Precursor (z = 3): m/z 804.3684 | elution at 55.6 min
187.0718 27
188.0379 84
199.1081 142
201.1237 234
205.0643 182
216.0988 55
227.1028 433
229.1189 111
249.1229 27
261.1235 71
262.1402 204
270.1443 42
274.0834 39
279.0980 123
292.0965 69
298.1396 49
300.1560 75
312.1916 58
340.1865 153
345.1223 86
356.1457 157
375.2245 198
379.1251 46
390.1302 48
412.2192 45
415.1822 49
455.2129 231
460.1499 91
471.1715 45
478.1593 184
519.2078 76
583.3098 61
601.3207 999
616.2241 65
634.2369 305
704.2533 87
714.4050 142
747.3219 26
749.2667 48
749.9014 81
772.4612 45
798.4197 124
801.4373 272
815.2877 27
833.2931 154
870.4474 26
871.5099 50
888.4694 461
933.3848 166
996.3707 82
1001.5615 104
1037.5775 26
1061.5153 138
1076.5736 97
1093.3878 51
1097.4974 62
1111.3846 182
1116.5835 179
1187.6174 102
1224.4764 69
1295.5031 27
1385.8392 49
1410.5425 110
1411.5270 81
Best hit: GM(ox)SADPEEYDLADLSSLPEIDK [secure]
Backbone bonds with an ion: 16 of 21
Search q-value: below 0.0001
Protein match: NADPH--cytochrome P450 reductase (Por, P37040)
Protein's organism: Mus musculus
Fragment assignments:
601.3207  y5
888.4694  y8
227.1028  internal PE
634.2369  internal PEEYD
801.4373  y7
201.1237  internal LS
455.2129  internal PEID
262.1402  y2
375.2245  y3
478.1593  b5
205.0643  b2
1111.3846  b10
1116.5835  y10
356.1457  internal PEE
833.2931  b8
340.1865  internal LPE
199.1081  internal PE-CO
714.4050  y6
279.0980  internal YD
229.1189  internal DL
1410.5425  b13
1001.5615  y9
1187.6174  y11
460.1499  b5-H2O
704.2533  b7
345.1223  b4-H2O
996.3707  b9
519.2078  internal PEEY
300.1560  internal DLA
1224.4764  b11
292.0965  b3
583.3098  y5-H2O
1093.3878  b10-H2O
415.1822  internal DLAD
471.1715  internal DPEE
274.0834  b3-H2O
1295.5031  b12
187.0718  internal AD
815.2877  b8-H2O
747.3219  internal PEEYDL

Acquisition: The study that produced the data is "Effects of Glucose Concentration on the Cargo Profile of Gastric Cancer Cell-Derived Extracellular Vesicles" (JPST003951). Sample from Mus musculus. Conditions of this sample: strain: GAN-KP gastric cancer cells; material: extracellular vesicles from conditioned medium. Digestion enzyme: trypsin. Acquisition instrument: Q Exactive.